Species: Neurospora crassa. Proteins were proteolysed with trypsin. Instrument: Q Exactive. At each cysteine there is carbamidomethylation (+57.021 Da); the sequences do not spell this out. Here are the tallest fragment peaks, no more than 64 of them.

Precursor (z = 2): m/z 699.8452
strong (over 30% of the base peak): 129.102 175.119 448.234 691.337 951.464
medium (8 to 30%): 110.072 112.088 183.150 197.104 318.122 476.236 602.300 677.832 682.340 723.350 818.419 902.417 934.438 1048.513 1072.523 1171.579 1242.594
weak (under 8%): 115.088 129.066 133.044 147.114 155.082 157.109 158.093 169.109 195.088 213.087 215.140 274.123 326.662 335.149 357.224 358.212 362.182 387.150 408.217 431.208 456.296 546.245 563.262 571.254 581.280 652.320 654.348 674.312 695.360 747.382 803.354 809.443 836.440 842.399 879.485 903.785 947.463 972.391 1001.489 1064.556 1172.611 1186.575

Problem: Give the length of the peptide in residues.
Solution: The peptide has 12 residues.

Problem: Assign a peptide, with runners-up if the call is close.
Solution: RGHTEAAIDLCR [confident, 99%]

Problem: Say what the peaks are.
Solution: 448.234 = y3, 951.464 = b9, 175.119 = y1, 691.337 = parent-17^2+, 318.122 = y2-17, 934.438 = b9-17, 197.104 = b2-17, 110.072 = imm(H), 112.088 = imm(R-17), 818.419 = y7, 723.350 = b7, 476.236 = b9^2+, 1242.594 = y11, 1048.513 = y9, 1064.556 = b10, 158.093 = y1-17, 836.440 = b8, 362.182 = b7^2+, 947.463 = y8, 581.280 = b5, 431.208 = y3-17, 747.382 = y6, 563.262 = y4, 695.360 = a7, 195.088 = internal GH, 133.044 = imm(C(cam)), 326.662 = b6^2+, 652.320 = b6, 335.149 = y2, 157.109 = y1-18, 274.123 = internal LC

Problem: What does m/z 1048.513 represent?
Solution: m/z 1048.513 corresponds to y9, i.e. the last 9 residues (TEAAIDLCR), charge 1+.

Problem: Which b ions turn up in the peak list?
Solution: b5, b6, b7, b8, b9 and b10.

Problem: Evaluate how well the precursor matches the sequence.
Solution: The calculated m/z comes out at 699.8490, for an error of -5.4 ppm.